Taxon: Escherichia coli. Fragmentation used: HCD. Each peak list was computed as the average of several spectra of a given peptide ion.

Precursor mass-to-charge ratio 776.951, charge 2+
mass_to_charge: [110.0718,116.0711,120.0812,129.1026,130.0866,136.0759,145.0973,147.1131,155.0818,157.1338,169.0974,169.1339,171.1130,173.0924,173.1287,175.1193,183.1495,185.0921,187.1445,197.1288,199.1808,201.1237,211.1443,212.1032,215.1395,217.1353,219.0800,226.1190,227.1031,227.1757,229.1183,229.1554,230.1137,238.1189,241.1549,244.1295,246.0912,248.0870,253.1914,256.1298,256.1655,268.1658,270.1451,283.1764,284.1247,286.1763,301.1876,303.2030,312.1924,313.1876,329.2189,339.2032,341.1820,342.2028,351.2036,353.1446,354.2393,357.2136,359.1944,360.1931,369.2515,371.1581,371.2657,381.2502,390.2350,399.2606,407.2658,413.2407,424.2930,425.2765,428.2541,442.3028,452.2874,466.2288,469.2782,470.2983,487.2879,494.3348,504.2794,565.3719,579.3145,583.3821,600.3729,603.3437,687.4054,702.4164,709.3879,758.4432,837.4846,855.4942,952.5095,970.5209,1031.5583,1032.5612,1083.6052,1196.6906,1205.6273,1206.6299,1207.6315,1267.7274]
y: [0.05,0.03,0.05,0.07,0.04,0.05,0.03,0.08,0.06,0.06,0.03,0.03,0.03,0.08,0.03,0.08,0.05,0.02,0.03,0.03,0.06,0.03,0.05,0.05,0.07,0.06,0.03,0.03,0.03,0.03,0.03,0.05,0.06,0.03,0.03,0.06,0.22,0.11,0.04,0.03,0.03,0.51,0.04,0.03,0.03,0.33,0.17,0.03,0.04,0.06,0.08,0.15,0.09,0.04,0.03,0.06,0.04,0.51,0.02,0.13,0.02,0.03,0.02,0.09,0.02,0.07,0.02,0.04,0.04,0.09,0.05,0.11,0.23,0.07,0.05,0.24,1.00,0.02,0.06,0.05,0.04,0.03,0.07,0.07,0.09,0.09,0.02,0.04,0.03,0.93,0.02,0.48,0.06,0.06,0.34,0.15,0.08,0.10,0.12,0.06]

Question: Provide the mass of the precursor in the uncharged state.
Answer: It is 1551.887 Da, since (m/z − 1.00728) × 2 gives that value.

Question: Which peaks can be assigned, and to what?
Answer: 147.1131 [y1], 303.2030 [y3], 390.2350 [y4], 487.2879 [y5], 600.3729 [y6], 687.4054 [y7], 758.4432 [y8], 855.4942 [y9], 428.2541 [y9^2+], 970.5209 [y10], 1083.6052 [y11], 1196.6906 [y12], 1267.7274 [y13], 173.0924 [b2], 286.1763 [b3], 357.2136 [b4], 470.2983 [b5], 583.3821 [b6], 129.1026 [y1-H2O], 130.0866 [y1-NH3], 229.1554 [y2-NH3], 469.2782 [y5-H2O], 837.4846 [y9-H2O], 952.5095 [y10-H2O], 155.0818 [b2-H2O], 268.1658 [b3-H2O], 339.2032 [b4-H2O], 452.2874 [b5-H2O], 565.3719 [b6-H2O], 145.0973 [a2], 329.2189 [a4], 442.3028 [a5], 169.0974 [int(PA)], 173.1287 [int(SI-CO)], 183.1495 [int(IP-CO)], 185.0921 [int(PS)], 187.1445 [int(TL-CO)], 197.1288 [int(TL-H2O)], 199.1808 [int(LI-CO)], 201.1237 [int(SI)], 211.1443 [int(IP)], 215.1395 [int(TL)], 226.1190 [int(SGV-H2O)], 227.1757 [int(LI)], 229.1183 [int(ID)], 238.1189 [int(PAS-H2O)], 244.1295 [int(SGV)], 256.1298 [int(PAS)], 284.1247 [int(DPA)], 341.1820 [int(PSGV)], 342.2028 [int(LID)], 371.1581 [int(DPAS)], 399.2606 [int(TLAL)], 413.2407 [int(ALID)]

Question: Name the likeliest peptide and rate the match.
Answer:
1. ATLALIDPASIPSGVK (99%)

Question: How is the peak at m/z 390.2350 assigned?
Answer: It is y4 at m/z 390.2350: the last 4 residues (SGVK), charge 1+.

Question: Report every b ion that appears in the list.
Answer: b2, b3, b4, b5 and b6.

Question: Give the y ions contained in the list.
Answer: y1, y3, y4, y5, y6, y7, y8, y9, y10, y11, y12 and y13.